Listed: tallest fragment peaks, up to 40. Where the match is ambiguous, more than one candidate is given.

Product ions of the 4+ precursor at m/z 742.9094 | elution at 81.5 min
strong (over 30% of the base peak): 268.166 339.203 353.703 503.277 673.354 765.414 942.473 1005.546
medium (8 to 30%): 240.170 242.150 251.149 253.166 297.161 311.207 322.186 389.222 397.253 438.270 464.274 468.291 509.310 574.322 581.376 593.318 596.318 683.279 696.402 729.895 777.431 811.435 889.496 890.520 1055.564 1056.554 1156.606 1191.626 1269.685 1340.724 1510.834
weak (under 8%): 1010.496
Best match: (cam)-LRHELALDWPGIAVALTLMDDIAHLK 50%; LRH(cam)ELALDWPGIAVALTLMDDIAHLK 20%
Observed mass: 2967.608 Da
Marked peaks for the first candidate:
mz,ion
242.150,internal-GIA
251.149,internal-HL
268.166,internal-PGI
297.161,b4²⁺
322.186,internal-IAH
339.203,internal-PGIA
353.703,b5²⁺
389.222,b6²⁺
397.253,y3
438.270,internal-PGIAV
464.274,b3
468.291,y4
503.277,b8²⁺
509.310,internal-PGIAVA
581.376,y5
593.318,b4
596.318,b9²⁺
673.354,b11²⁺
696.402,y6
729.895,b12²⁺
765.414,b13²⁺
777.431,b6
811.435,y7
889.496,y17²⁺
890.520,b7
942.473,y8
1005.546,b8
1055.564,y9
1156.606,y10
1191.626,b9
1269.685,y11
1340.724,y12
1510.834,y14

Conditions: Organism: Escherichia coli. Enzyme used for proteolysis: trypsin. Note that the data were acquired on Q Exactive with HCD fragmentation.